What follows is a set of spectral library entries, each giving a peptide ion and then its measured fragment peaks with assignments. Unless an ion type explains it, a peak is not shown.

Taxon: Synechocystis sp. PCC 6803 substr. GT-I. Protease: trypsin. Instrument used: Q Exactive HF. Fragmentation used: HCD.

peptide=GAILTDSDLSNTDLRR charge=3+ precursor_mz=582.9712
129.066/37 <b2+>
175.119/79 <y1+>
187.144/34 <int. LT-CO>
197.129/72 <int. LT-H2O>
199.181/90 <int. IL-CO>
201.123/12 <int. LS>
214.155/23 <a3+>
215.139/26 <int. LT>
217.082/19 <int. TD>
227.176/45 <int. IL>
229.119/11 <int. DL>
242.150/293 <b3+>
327.239/20 <a4+>
355.234/21 <b4+>
419.140/20 <int. TDSD>
431.229/23 <y7++>
444.304/70 <y3+>
487.773/227 <y8++>
588.802/340 <y10++>
637.309/10 <y11-H2O++>
637.808/11 <y11-NH3++>
646.316/268 <y11++>
687.834/37 <y12-H2O++>
688.331/52 <y12-NH3++>
696.840/999 <y12++>
744.376/134 <y13-H2O++>
753.382/827 <y13++>
800.919/11 <y14-H2O++>
809.925/82 <y14++>
844.429/48 <y7-NH3+>
861.459/11 <y7+>
How sure: very strong

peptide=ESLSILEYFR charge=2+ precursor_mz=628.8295
102.055/85 <a1+>
120.081/22 <immonium F>
136.076/16 <immonium Y>
173.129/236 <int. SL-CO>
175.119/139 <y1+>
183.113/92 <int. SL-H2O>
189.087/100 <a2+>
199.071/190 <b2-H2O+>
199.180/20 <int. IL-CO>
201.124/140 <int. SL>
217.082/155 <b2+>
227.176/24 <int. IL>
243.134/20 <int. LE>
288.154/15 <int. SLS>
296.197/25 <int. LSI-H2O>
305.160/48 <y2-NH3+>
312.155/170 <b3-H2O+>
314.206/16 <int. LSI>
322.186/64 <y2+>
330.165/30 <b3+>
399.188/285 <b4-H2O+>
417.196/16 <b4+>
468.224/59 <y3-NH3+>
485.250/208 <y3+>
512.271/42 <b5-H2O+>
614.294/379 <y4+>
625.356/14 <b6-H2O+>
710.351/16 <y5-NH3+>
727.377/999 <y5+>
840.461/365 <y6+>
909.477/18 <y7-H2O+>
927.493/673 <y7+>
1040.578/136 <y8+>
1127.602/22 <y9+>
How sure: very strong

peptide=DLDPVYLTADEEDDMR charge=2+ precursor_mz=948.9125
136.076/62 <immonium Y>
169.134/405 <int. PV-CO>
175.119/92 <y1+>
197.129/375 <int. PV>
201.124/302 <a2+>
213.087/63 <int. DP>
229.118/203 <b2+>
249.160/45 <int. YL-CO>
277.155/38 <int. YL>
306.160/415 <y2+>
312.155/136 <int. DPV>
344.145/210 <b3+>
360.192/342 <int. PVY>
421.187/110 <y3+>
441.198/206 <b4+>
473.277/72 <int. PVYL>
475.219/100 <int. DPVY>
512.271/44 <a5+>
536.213/55 <y4+>
540.266/167 <b5+>
574.326/40 <int. PVYLT>
665.257/70 <y5+>
703.330/220 <b6+>
768.336/46 <y13-H2O++>
777.344/103 <y13++>
794.299/209 <y6+>
816.414/125 <b7+>
909.325/256 <y7+>
980.363/443 <y8+>
1081.410/999 <y9+>
1176.480/49 <y10-H2O+>
1194.495/746 <y10+>
1339.550/59 <y11-H2O+>
1357.559/757 <y11+>
1456.627/100 <y12+>
1553.681/213 <y13+>
How sure: very strong

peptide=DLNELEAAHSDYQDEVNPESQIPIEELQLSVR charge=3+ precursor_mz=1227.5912
274.187/12 <y2+>
314.134/30 <int. PES>
340.186/11 <int. PIE>
341.145/23 <int. NPE>
343.161/13 <b3+>
361.219/54 <y3+>
373.136/11 <int. QDE>
428.176/11 <int. NPES>
442.193/92 <int. PESQ>
469.229/13 <int. PIEE>
472.203/29 <b4+>
474.303/32 <y4+>
555.277/77 <int. PESQI>
585.287/13 <b5+>
592.337/60 <y10++>
602.362/30 <y5+>
648.880/11 <y11++>
710.372/13 <int. PIEELQ>
715.445/32 <y6+>
801.339/20 <b14++>
844.489/38 <y7+>
865.861/27 <b15++>
869.473/48 <y15++>
915.394/11 <b16++>
973.530/67 <y8+>
993.464/24 <b9+>
1076.955/11 <b19-NH3++>
1080.494/13 <b10+>
1086.615/18 <y9+>
1165.658/14 <y10-H2O+>
1166.650/14 <y10-NH3+>
1183.669/999 <y10+>
1195.523/30 <b11+>
1241.044/11 <b22-NH3++>
1249.552/27 <b22++>
1296.752/100 <y11+>
1358.586/40 <b12+>
1424.811/34 <y12+>
1486.645/40 <b13+>
1511.844/63 <y13+>
1601.671/48 <b14+>
1640.889/13 <y14+>
1730.714/57 <b15+>
1737.939/99 <y15+>
1801.787/13 <a16+>
1811.772/13 <b16-H2O+>
1829.784/145 <b16+>
1851.984/36 <y16+>
1915.829/13 <a17+>
1925.815/17 <b17-H2O+>
1926.808/39 <b17-NH3+>
1943.827/243 <b17+>
2169.924/13 <b19+>
2498.102/23 <b22+>
How sure: very strong

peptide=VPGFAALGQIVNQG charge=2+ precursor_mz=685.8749
101.071/143 <immonium Q>
120.081/45 <immonium F>
155.081/43 <int. PG>
169.134/65 <a2+>
185.165/59 <int. IV-CO>
186.087/534 <y2-H2O+>
187.071/337 <y2-NH3+>
197.129/48 <b2+>
204.098/400 <y2+>
213.160/53 <int. IV>
214.119/140 <int. VN>
243.109/633 <int. NQ>
254.150/49 <b3+>
299.171/123 <int. LGQ>
301.114/359 <y3-NH3+>
302.150/125 <int. PGF>
318.141/382 <y3+>
342.177/86 <int. VNQ>
373.187/184 <int. PGFA>
398.239/54 <int. GQIV>
400.183/65 <y4-NH3+>
401.218/47 <b4+>
417.209/50 <y4+>
444.224/362 <int. PGFAA>
472.256/87 <b5+>
515.299/58 <a6+>
543.293/176 <b6+>
557.309/345 <int. PGFAAL>
628.382/89 <a7+>
656.376/298 <b7+>
713.398/127 <b8+>
813.462/61 <a9+>
823.446/41 <b9-H2O+>
841.457/999 <b9+>
926.544/75 <a10+>
936.534/42 <b10-H2O+>
937.521/78 <b10-NH3+>
954.541/737 <b10+>
1053.610/146 <b11+>
How sure: very strong